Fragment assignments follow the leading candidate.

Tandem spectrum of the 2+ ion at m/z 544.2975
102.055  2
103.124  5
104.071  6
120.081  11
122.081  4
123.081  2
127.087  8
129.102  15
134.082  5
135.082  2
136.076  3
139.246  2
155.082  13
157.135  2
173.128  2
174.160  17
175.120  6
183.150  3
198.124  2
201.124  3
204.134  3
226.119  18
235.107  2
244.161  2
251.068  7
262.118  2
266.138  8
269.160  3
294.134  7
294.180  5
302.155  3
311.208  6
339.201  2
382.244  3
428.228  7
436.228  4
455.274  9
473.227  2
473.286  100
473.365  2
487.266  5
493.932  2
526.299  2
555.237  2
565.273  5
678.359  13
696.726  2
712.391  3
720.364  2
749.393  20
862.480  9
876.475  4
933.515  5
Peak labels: imm. E = 102.055 | imm. F = 120.081 | a2 = 127.087 | b2 = 155.082 | y1 = 175.120 | a3 = 198.124 | b3 = 226.119 | a4 = 311.208 | b4 = 339.201 | y3 = 436.228 | y4 = 565.273 | y5 = 678.359 | y6 = 749.393 | y7 = 862.480 | y8 = 933.515
Best candidate: GPALALEFNR
Assignment confidence: firm, 99%
Next best: none found
PTMs: none | Theoretical neutral mass: 1086.5822 Da | Cleavages seen: 7 of 9 | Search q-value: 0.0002 | Organism: Homo sapiens | Observed mass: 1086.580 Da | Order taken from the database: G1-P2, F8-N9

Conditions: The sample under study is from Homo sapiens. Sample conditions: material: induced regulatory CD4+ T cells; treatment: UV crosslinking; extract: oligo-dT RNA interactome capture eluate, RNase treated. Protease for the digest: trypsin. The spectra come from Q Exactive HF, and fragmentation was by HCD.